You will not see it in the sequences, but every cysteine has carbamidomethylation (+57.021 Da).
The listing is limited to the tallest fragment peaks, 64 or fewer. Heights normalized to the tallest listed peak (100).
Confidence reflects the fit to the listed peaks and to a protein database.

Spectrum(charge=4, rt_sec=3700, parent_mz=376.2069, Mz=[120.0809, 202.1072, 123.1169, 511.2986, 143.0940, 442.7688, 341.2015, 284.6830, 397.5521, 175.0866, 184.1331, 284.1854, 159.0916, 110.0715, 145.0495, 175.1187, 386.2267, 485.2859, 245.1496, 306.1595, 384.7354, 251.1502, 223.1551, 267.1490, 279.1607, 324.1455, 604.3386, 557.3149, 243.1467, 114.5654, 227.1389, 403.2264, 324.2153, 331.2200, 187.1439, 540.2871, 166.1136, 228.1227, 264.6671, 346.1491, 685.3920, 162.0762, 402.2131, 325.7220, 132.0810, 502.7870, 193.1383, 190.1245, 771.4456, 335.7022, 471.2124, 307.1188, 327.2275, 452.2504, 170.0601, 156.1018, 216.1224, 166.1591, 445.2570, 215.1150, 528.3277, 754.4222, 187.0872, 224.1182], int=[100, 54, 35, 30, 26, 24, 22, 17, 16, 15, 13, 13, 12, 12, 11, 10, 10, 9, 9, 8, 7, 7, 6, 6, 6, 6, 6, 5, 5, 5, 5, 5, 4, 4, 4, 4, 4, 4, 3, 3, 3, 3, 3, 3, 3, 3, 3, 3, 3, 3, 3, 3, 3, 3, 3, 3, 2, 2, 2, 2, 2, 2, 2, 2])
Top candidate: FFWHLTLPERR
Estimated probability: 0.99
Alternatives: none in contention
Molecular formula: C73H104N20O15 | Calculated mass: 1500.7990 Da | Mass error: -0.3 ppm | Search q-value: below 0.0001 | Protein match: Caspase-6 (Casp6, O08738) | Location: 38-48 | Protein's organism: Mus musculus | Precursor neutral mass: 1500.798 Da | Residues whose order the peaks leave open: P8-E9
Explained peaks: 110.0715: H immonium; 120.0809: F immonium; 159.0916: W immonium; 166.1136: y2++; 175.1187: y1; 223.1551: internal HL-CO; 251.1502: internal HL; 267.1490: a2; 279.1607: y4++; 324.1455: internal WH; 331.2200: y2; 335.7022: y5++; 341.2015: y8+++; 386.2267: y6++; 403.2264: y9+++; 442.7688: y7++; 452.2504: y10+++; 471.2124: internal FWH; 502.7870: y8-NH3++; 511.2986: y8++; 540.2871: y4-NH3; 557.3149: y4; 604.3386: y9++; 754.4222: y6-NH3; 771.4456: y6

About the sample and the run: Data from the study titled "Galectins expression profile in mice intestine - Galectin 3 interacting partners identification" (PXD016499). The analysed material came from Mus musculus. Sample conditions: strain: C57BL/6; material: jejunum enterocytes. Protease: trypsin. Peptide fragmentation: HCD.